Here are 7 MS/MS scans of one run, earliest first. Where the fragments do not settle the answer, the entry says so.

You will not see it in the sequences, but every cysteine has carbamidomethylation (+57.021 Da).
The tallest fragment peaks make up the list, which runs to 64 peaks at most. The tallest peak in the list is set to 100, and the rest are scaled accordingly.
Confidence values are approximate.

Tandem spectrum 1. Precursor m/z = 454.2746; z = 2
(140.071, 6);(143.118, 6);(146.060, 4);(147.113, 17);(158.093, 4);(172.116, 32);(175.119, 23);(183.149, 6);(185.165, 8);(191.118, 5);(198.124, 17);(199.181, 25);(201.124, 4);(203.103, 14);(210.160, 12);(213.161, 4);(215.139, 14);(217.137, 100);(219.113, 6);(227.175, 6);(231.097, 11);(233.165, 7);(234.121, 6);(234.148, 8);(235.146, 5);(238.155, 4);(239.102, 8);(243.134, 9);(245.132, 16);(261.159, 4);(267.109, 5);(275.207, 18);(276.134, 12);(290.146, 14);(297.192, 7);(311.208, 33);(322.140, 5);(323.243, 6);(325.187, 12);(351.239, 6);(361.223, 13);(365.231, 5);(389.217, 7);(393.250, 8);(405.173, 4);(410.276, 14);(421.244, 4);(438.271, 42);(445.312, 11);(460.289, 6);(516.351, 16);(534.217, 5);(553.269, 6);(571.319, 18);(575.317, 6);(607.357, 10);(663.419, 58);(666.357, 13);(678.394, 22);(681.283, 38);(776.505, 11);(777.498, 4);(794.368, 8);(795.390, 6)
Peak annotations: y1 +K 147.113, y2 +K 275.207, y4 +GI 445.312, y5 +A 516.351, y6 +F 663.419, y7 +I 776.505, b2 +MI 245.132, a2 217.137, int FAG 276.134, int IFAG 389.217
Hits:
1) MIFAGIKK: fairly high
Precursor error: -1.6 ppm
Matched intensity: 31%
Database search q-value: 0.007
Residues whose order the peaks leave open: G5-I6

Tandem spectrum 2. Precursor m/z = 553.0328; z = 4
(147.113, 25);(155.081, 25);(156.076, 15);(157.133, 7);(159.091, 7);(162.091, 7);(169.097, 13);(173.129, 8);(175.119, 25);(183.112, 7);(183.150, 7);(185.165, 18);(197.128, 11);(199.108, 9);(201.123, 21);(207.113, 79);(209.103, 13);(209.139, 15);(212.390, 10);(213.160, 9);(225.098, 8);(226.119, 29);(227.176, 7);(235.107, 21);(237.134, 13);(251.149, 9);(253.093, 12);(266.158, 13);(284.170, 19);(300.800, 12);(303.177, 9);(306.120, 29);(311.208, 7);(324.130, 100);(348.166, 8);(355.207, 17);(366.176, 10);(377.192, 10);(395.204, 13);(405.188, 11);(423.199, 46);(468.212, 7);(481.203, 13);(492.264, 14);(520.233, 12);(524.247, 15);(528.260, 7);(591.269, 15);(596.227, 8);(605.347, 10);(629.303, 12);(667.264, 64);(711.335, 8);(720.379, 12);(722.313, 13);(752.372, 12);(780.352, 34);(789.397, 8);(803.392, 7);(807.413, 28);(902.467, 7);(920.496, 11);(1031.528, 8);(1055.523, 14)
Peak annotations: no ion series assigned
Hits: unidentified

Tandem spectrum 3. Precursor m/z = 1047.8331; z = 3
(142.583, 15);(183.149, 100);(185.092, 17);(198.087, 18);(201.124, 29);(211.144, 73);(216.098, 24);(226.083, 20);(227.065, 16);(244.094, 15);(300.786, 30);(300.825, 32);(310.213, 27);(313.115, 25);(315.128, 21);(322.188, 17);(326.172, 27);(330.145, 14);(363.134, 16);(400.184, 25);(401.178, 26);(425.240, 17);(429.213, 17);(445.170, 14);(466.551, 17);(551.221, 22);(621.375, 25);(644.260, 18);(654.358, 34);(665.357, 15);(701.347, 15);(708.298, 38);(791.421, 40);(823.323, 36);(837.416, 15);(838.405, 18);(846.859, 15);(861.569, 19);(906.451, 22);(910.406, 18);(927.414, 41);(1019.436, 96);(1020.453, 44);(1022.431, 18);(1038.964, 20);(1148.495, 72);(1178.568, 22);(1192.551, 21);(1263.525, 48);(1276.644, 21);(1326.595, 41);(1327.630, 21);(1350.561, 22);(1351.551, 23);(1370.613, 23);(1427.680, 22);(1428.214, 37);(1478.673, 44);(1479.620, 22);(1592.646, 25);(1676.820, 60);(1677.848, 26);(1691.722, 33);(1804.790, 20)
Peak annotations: no ion series assigned
Hits: not identified

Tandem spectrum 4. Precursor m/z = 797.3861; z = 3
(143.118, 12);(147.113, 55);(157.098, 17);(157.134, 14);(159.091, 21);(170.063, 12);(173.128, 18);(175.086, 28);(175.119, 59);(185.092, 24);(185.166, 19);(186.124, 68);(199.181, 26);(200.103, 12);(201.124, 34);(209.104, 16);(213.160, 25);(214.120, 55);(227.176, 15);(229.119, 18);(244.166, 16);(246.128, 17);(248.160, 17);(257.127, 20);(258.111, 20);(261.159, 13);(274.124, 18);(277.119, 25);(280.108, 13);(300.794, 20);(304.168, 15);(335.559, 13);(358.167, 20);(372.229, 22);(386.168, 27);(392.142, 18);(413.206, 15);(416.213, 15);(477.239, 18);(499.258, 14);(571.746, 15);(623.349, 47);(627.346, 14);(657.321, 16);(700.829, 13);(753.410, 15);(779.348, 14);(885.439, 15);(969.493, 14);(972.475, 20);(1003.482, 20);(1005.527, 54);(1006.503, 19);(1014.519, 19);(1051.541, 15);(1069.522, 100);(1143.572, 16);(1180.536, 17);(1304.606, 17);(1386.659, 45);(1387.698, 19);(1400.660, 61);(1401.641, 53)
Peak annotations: no ion series assigned
Hits: no reliable match

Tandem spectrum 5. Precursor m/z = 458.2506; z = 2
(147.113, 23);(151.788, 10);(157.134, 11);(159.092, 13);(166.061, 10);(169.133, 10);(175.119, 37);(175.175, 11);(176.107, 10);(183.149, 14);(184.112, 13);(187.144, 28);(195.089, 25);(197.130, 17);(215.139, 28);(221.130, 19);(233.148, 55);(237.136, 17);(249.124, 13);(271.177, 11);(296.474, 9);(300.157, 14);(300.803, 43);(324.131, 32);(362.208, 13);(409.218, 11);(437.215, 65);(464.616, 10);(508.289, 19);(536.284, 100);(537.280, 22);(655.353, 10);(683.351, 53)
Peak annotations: y2 +TI 233.148, b2 +HG 195.089, b3 +E 324.131, b4 +L 437.215, b5 +V 536.284, b6 +F 683.351, y2-H2O 215.139, y3-H2O 362.208, a4 409.218, a5 508.289, a6 655.353, int FT-CO 221.130, int FT 249.124, int GEL 300.157
Hits:
1) HGELVFTI: medium

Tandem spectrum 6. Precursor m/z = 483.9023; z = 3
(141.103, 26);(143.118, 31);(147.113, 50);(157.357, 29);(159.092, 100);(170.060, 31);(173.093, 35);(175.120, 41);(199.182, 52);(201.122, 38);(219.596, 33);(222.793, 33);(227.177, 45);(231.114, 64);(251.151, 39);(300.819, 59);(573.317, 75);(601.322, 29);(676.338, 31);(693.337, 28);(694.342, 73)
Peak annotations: no ion series assigned
Hits: no reliable match

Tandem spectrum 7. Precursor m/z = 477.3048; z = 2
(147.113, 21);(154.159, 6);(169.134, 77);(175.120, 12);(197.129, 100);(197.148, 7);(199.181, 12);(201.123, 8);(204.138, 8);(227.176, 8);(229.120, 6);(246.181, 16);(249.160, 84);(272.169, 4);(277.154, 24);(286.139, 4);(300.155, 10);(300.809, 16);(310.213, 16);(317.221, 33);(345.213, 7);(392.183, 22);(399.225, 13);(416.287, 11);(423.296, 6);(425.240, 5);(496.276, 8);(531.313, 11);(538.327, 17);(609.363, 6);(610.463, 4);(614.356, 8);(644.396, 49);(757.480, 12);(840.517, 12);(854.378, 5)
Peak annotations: no ion series assigned
Hits: no peptide assigned

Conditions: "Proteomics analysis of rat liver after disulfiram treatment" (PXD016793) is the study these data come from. The sample was sourced from Rattus norvegicus. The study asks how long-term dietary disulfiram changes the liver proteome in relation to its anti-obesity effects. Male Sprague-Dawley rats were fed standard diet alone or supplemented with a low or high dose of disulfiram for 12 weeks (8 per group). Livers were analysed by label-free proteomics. The sample: strain: Sprague-Dawley; material: liver; treatment: disulfiram; dose: 100 mg/kg body weight; medium: standard diet; time: 12 weeks. The proteins underwent trypsin digestion. MS2 spectra: HCD, acquired on Q Exactive.